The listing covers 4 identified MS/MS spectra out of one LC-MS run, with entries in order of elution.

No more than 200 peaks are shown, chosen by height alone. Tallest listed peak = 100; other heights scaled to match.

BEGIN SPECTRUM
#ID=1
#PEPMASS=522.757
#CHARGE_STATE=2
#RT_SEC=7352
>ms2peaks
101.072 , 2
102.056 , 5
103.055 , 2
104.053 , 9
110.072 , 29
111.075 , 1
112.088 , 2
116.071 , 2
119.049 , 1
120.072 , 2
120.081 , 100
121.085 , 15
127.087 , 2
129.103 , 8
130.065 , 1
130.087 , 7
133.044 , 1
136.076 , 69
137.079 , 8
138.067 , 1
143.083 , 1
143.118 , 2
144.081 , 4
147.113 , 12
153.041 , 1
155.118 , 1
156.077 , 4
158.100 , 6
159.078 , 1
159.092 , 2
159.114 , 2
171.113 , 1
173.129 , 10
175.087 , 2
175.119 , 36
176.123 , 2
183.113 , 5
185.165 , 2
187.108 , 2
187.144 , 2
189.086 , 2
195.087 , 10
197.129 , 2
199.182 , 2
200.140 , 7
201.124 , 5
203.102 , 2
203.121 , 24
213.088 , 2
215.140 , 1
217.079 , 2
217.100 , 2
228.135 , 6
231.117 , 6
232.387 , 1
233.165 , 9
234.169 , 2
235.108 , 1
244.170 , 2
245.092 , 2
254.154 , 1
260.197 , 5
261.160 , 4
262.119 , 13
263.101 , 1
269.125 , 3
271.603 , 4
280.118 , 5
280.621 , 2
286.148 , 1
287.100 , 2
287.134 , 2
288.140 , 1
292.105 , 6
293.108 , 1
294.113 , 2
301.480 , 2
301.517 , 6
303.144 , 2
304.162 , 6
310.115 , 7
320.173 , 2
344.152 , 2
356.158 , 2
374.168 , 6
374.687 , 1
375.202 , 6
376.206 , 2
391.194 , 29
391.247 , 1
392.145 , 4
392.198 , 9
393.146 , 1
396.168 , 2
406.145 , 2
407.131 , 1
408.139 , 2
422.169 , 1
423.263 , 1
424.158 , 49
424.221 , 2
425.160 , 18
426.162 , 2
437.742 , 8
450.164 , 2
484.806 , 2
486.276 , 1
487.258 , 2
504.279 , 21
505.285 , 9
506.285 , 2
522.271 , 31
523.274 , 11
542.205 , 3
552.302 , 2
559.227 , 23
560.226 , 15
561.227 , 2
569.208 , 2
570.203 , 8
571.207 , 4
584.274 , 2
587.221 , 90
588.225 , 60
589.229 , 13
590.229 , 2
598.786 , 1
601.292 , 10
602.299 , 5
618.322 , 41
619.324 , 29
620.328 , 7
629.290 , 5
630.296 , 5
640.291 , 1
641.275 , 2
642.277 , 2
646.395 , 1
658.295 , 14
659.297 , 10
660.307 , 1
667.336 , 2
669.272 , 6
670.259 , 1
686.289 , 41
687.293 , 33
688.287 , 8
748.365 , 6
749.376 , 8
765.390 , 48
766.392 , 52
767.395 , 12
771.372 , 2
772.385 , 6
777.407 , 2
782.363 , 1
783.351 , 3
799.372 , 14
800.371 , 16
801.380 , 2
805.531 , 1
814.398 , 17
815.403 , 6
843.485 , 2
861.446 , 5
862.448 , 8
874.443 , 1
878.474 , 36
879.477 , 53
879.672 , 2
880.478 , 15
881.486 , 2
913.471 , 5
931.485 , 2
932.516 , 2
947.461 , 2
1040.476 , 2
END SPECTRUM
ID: MVFDEYLK
Match confidence: fairly confident
Molecular formula: C49H73N9O14S | Calculated monoisotopic mass: 1043.4998 Da | Explained intensity: 20%
Labelled peaks: y1 = 147.113, y2 = 260.197, y3 = 423.263, y4 = 552.302, y5 = 667.336, y6 = 814.398, y7 = 913.471, b2 = 231.117, y1-H2O = 129.103, y1-NH3 = 130.087, a2 = 203.121, FDE internal = 392.145, DEY internal = 408.139, E immonium = 102.056, M immonium = 104.053, F immonium = 120.081, Y immonium = 136.076, F immonium isotope = 121.085, Y immonium isotope = 137.079, FDE internal isotope = 393.146, y6 isotope = 815.403
Probably co-isolated: HGDNYVLFNLSER, 3+, precursor 521.92. Ions: y1 = 175.119, b2 = 195.087, y2 = 304.162, b3 = 310.115, y3 = 391.194, b4 = 424.158, y4 = 504.279, b5 = 587.221, y5 = 618.322, b6 = 686.289, y6 = 765.390, b7 = 799.372, y7 = 878.474

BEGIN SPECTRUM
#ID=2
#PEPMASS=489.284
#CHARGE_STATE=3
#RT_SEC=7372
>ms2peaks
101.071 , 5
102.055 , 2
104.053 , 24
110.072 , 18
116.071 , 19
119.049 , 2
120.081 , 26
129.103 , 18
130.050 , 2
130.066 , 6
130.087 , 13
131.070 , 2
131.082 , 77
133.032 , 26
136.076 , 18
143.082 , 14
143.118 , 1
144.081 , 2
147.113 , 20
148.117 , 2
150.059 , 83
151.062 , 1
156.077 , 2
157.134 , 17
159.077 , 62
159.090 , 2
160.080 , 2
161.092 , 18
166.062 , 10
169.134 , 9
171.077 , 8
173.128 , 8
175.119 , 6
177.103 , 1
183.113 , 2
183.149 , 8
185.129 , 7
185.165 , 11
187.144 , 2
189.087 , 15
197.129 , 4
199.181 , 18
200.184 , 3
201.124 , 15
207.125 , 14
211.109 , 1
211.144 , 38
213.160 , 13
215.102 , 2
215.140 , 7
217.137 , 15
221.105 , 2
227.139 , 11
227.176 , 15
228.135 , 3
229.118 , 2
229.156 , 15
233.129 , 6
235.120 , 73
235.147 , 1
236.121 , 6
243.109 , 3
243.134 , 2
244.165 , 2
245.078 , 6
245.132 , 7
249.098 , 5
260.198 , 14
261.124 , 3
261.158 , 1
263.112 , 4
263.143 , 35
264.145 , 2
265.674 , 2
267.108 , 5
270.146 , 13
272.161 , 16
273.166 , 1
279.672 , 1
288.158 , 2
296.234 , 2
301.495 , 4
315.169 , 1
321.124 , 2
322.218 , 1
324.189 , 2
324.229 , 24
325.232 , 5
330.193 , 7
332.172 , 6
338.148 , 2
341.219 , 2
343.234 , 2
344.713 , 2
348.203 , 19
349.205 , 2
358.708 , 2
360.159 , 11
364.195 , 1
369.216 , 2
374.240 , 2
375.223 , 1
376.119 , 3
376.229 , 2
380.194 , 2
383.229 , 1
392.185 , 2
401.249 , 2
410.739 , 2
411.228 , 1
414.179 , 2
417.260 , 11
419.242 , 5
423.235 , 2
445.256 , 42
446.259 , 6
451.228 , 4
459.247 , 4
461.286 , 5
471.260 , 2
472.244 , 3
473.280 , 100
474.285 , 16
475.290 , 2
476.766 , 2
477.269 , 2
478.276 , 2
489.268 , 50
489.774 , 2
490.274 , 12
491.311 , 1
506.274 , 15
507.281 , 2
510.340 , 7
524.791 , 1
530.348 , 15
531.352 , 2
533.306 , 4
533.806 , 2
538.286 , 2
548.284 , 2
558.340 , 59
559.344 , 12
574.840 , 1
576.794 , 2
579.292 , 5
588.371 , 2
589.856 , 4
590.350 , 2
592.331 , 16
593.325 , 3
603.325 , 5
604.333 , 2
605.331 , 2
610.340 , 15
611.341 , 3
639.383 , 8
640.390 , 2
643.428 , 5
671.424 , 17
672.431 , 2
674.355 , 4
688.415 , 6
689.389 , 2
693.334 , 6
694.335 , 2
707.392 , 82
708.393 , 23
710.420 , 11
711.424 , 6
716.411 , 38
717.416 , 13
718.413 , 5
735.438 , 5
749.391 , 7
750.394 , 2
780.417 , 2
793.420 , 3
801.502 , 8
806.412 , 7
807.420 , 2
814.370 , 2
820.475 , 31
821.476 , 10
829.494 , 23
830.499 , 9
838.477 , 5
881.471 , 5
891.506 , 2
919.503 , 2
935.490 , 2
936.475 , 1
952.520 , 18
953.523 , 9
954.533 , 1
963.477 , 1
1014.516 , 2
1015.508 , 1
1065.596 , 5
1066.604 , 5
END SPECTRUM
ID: STVLINQAEHILK
Match confidence: fairly confident
Molecular formula: C65H112N18O20 | Calculated monoisotopic mass: 1464.8300 Da | Explained intensity: 15%
Labelled peaks: y1 = 147.113, y2 = 260.198, y3++ = 187.144, y4 = 510.340, y5 = 639.383, y6 = 710.420, y7 = 838.477, y8 = 952.520, y8++ = 476.766, y9 = 1065.596, y9++ = 533.306, b2 = 189.087, b3 = 288.158, y1-H2O = 129.103, y1-NH3 = 130.087, y7-H2O = 820.475, y7-H2O++ = 410.739, y7-NH3++ = 411.228, y8-NH3 = 935.490, y9-NH3++ = 524.791, b2-H2O = 171.077, b3-H2O = 270.146, b4-H2O = 383.229, b10-H2O++ = 538.286, a2 = 161.092, Q immonium = 101.071, E immonium = 102.055, H immonium = 110.072, y1 isotope = 148.117, y8++ isotope = 477.269, y9++ isotope = 533.806, y5 isotope = 640.390, y6 isotope = 711.424, y7-H2O isotope = 821.476, y8 isotope = 953.523, y8 2nd isotope = 954.533, y9 isotope = 1066.604
Probably co-isolated: ALEHFTDLYDIK, 3+, precursor 488.92. Ions: b2 = 185.129, y3 = 375.223, b4 = 451.228, b7 = 814.370, y8 = 1014.516

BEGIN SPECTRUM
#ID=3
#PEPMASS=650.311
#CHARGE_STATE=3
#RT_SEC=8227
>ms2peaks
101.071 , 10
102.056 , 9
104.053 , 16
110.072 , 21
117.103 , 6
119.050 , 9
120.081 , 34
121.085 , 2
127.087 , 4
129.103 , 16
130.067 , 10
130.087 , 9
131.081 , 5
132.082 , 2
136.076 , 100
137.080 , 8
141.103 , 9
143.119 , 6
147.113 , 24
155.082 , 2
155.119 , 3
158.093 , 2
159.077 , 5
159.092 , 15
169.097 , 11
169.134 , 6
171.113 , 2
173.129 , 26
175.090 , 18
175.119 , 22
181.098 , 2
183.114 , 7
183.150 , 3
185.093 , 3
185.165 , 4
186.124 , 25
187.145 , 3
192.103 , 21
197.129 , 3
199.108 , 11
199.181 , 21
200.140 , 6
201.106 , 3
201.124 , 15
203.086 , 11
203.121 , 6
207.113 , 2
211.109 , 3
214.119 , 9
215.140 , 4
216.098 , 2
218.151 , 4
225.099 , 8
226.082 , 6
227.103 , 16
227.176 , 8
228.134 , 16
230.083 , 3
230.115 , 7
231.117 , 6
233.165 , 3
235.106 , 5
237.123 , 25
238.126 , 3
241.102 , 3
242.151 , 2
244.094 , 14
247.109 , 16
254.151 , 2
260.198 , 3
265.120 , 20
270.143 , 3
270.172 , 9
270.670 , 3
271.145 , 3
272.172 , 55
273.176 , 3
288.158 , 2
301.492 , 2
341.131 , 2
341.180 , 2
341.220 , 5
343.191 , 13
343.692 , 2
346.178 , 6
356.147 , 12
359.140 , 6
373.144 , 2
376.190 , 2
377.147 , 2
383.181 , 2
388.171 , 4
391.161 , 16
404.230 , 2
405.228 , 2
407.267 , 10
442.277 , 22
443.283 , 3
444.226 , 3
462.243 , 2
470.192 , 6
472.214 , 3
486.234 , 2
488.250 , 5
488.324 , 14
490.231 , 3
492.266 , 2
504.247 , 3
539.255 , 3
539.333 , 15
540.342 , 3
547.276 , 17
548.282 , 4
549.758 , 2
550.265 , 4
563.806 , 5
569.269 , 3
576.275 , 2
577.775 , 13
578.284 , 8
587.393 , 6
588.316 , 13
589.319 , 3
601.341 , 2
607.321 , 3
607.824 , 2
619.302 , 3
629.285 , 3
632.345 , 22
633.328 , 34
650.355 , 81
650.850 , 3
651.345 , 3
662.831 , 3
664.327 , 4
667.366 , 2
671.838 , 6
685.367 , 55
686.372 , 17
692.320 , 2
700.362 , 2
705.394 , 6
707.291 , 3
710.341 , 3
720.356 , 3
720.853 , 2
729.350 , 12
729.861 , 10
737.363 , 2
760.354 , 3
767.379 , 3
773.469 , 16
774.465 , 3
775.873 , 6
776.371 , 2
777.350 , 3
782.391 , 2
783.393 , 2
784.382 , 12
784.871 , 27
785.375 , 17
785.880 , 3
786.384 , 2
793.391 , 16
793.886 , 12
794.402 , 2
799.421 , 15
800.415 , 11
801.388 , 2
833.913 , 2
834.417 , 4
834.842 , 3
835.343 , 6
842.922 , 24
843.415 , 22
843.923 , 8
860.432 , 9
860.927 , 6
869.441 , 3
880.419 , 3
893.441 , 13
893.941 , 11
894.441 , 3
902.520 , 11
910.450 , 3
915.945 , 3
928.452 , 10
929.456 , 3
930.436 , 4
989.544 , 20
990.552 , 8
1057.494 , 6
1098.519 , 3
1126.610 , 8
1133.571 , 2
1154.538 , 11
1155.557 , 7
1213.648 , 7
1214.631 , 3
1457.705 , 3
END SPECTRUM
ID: MASSIFGTPEENPPSWAK
Match confidence: confident
Molecular formula: C87H129N21O28S | Calculated monoisotopic mass: 1947.9037 Da | Explained intensity: 23%
Labelled peaks: y1 = 147.113, y2 = 218.151, y3 = 404.230, y5 = 588.316, y6 = 685.367, y6++ = 343.191, y7 = 799.421, y8 = 928.452, y9 = 1057.494, y10 = 1154.538, y10++ = 577.775, b2 = 203.086, b4 = 377.147, b5 = 490.231, y1-H2O = 129.103, y1-NH3 = 130.087, y2-H2O = 200.140, y2-NH3 = 201.124, y6-H2O = 667.366, y7-NH3 = 782.391, y8-H2O = 910.450, y10-NH3++ = 569.269, b4-H2O = 359.140, b5-H2O = 472.214, b6-H2O = 619.302, b8-H2O = 777.350, a2 = 175.090, SSI-H2O internal = 270.143, SSI internal = 288.158, PEE internal = 356.147, PEEN internal = 470.192, E immonium = 102.056, M immonium = 104.053, F immonium = 120.081, W immonium = 159.092, F immonium isotope = 121.085, y6++ isotope = 343.692, y5 isotope = 589.319, y6 isotope = 686.372, y7-NH3 isotope = 783.393, y8 isotope = 929.456

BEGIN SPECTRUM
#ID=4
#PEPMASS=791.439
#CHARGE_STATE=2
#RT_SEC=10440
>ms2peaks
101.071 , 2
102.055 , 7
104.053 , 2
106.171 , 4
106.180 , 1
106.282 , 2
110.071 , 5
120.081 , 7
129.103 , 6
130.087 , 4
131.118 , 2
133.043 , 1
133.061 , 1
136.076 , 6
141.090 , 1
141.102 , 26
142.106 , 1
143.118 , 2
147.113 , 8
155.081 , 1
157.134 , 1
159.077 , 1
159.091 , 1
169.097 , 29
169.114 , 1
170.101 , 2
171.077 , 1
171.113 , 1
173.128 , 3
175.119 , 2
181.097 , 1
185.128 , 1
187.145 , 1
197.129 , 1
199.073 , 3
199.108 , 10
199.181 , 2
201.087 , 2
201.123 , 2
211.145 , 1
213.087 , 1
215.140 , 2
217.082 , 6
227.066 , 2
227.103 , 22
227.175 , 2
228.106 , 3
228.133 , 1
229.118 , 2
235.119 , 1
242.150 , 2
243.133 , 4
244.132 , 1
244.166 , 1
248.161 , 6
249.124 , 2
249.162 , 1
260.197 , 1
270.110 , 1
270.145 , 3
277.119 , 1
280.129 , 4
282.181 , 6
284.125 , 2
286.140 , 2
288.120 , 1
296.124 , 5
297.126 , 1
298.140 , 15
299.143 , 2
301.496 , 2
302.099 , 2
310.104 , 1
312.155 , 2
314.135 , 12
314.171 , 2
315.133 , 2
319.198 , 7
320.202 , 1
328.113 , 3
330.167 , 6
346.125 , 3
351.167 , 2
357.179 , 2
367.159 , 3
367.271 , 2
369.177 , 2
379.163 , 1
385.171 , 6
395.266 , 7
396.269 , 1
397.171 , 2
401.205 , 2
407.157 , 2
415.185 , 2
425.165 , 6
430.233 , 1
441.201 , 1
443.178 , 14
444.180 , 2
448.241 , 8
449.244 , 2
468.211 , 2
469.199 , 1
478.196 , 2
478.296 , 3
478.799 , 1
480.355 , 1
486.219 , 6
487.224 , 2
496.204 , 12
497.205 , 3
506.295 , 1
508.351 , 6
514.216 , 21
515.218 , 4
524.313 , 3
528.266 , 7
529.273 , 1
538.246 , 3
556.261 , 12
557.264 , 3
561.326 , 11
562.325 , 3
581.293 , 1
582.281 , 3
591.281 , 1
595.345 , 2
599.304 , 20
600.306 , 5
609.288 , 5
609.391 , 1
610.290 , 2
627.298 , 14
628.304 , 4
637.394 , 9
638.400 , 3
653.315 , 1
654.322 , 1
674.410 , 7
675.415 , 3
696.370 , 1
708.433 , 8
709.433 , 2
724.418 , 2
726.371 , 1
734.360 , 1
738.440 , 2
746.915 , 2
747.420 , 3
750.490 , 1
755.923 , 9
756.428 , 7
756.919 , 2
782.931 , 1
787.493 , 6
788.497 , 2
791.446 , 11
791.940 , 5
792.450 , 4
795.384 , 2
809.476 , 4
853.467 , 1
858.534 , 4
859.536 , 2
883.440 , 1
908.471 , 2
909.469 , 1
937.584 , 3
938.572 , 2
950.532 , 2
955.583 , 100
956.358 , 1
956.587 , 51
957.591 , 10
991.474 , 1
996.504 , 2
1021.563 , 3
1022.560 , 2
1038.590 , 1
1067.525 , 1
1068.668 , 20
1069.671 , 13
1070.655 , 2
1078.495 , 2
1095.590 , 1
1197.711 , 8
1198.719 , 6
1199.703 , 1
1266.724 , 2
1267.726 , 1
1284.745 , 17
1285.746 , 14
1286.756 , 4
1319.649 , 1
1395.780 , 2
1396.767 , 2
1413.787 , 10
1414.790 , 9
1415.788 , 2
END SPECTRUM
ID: APESELPALLLEATK
Match confidence: confident
Molecular formula: C71H120N16O24 | Calculated monoisotopic mass: 1580.8661 Da | Explained intensity: 81%
Labelled peaks: y1 = 147.113, y2 = 248.161, y3 = 319.198, y4 = 448.241, y5 = 561.326, y6 = 674.410, y7 = 787.493, y8 = 858.534, y9 = 955.583, y9++ = 478.296, y10 = 1068.668, y11 = 1197.711, y12 = 1284.745, y13 = 1413.787, y14++ = 755.923, b2 = 169.097, b3 = 298.140, b4 = 385.171, b5 = 514.216, b6 = 627.298, b8 = 795.384, b9 = 908.471, b10 = 1021.563, y1-H2O = 129.103, y1-NH3 = 130.087, y4-H2O = 430.233, y12-H2O = 1266.724, y13-H2O = 1395.780, y13-NH3 = 1396.767, y14-H2O++ = 746.915, b3-H2O = 280.129, b4-H2O = 367.159, b5-H2O = 496.204, b6-H2O = 609.288, a2 = 141.102, a3 = 270.145, a4 = 357.179, a5 = 486.219, a6 = 599.304, precursor-NH3++ = 782.931, precursor++ = 791.446, AL-CO internal = 157.134, AL internal = 185.128, ES-H2O internal = 199.073, PE-CO internal = 199.108, LL-CO internal = 199.181, EA internal = 201.087, LP internal = 211.145, EL-CO internal = 215.140, ES internal = 217.082, PE internal = 227.103, LL internal = 227.175, EL internal = 243.133, LPA internal = 282.181, PES-H2O internal = 296.124, SEL-H2O internal = 312.155, PES internal = 314.135, LEA internal = 314.171, ESE-H2O internal = 328.113, SEL internal = 330.167, ESE internal = 346.125, LPAL internal = 395.266, PESE internal = 443.178, PALLL internal = 508.351, PESEL internal = 556.261, PALLLE internal = 637.394, PESELP internal = 653.315, E immonium = 102.055, a2 isotope = 142.106, b2 isotope = 170.101, PE internal isotope = 228.106, y2 isotope = 249.162, PES-H2O internal isotope = 297.126, b3 isotope = 299.143, y3 isotope = 320.202, LPAL internal isotope = 396.269, PESE internal isotope = 444.180, y4 isotope = 449.244, y9++ isotope = 478.799, a5 isotope = 487.224, b5-H2O isotope = 497.205, b5 isotope = 515.218, PESEL internal isotope = 557.264, y5 isotope = 562.325, a6 isotope = 600.306, b6-H2O isotope = 610.290, b6 isotope = 628.304, PALLLE internal isotope = 638.400, y6 isotope = 675.415, y14-H2O++ isotope = 747.420, y14++ isotope = 756.428, y7 isotope = 788.497, y8 isotope = 859.536, b9 isotope = 909.469, y9 isotope = 956.587, y9 2nd isotope = 957.591, b10 isotope = 1022.560, y10 isotope = 1069.671, y11 isotope = 1198.719, y12-H2O isotope = 1267.726, y12 isotope = 1285.746, y12 2nd isotope = 1286.756, y13 isotope = 1414.790, y13 2nd isotope = 1415.788

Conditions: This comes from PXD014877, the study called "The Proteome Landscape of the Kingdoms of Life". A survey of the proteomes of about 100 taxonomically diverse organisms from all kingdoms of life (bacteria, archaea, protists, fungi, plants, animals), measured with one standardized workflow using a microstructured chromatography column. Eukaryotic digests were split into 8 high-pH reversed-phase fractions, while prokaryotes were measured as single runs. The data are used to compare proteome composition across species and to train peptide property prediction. Proteins were digested with trypsin. The measurements used Q Exactive as the mass spectrometer and HCD for fragmentation.